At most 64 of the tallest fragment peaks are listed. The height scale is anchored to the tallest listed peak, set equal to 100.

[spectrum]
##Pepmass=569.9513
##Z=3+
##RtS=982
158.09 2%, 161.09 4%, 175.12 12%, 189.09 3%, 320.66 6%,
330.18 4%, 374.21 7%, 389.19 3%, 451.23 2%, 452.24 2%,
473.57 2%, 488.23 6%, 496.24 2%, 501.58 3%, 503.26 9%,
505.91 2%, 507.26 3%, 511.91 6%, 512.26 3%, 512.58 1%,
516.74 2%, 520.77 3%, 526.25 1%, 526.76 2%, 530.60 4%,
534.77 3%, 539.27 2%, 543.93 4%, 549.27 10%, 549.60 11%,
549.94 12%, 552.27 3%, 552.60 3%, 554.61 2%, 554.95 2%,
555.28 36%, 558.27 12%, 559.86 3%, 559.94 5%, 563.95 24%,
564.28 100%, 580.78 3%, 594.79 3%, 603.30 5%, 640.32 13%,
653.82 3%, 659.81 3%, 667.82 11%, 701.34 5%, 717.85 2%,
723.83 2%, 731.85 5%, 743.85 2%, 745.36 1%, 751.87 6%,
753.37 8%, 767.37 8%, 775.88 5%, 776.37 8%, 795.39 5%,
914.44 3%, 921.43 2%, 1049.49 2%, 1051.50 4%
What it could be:
1. TSTGRRQGSHHEQAR [99%]
Error: +0.7 ppm | Intensity explained: 59% | Bond coverage: 10 of 14 | Protein: Filaggrin (FLG, P20930) | Organism: Homo sapiens | Observed mass: 1706.832 Da | Residues whose order the peaks leave open: T1-S2, T3-R5, G8-S9
Ions assigned:
mz,ion
158.09,y1-NH3
161.09,a2
175.12,y1
189.09,b2
320.66,y5^2+
330.18,b6^2+
374.21,y3
389.19,y6^2+
503.26,b5
507.26,y13^3+
526.25,b10-NH3^2+
534.77,b10^2+
563.95,parent-H2O^3+
564.28,parent-NH3^3+
594.79,b11-NH3^2+
603.30,b11^2+
640.32,y5
667.82,b12^2+
701.34,y12-NH3^2+
731.85,b13^2+
751.87,y13-NH3^2+
767.37,b14^2+
795.39,y14-NH3^2+
914.44,b9-NH3
921.43,y8
1049.49,y9
1051.50,b10-NH3

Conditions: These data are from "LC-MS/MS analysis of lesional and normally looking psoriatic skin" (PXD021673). Sample organism: Homo sapiens. Experimental condition: material: healthy skin; clinical group: healthy volunteer. Peptides were generated by digestion with trypsin. Instrument: Q Exactive (fragmentation by HCD).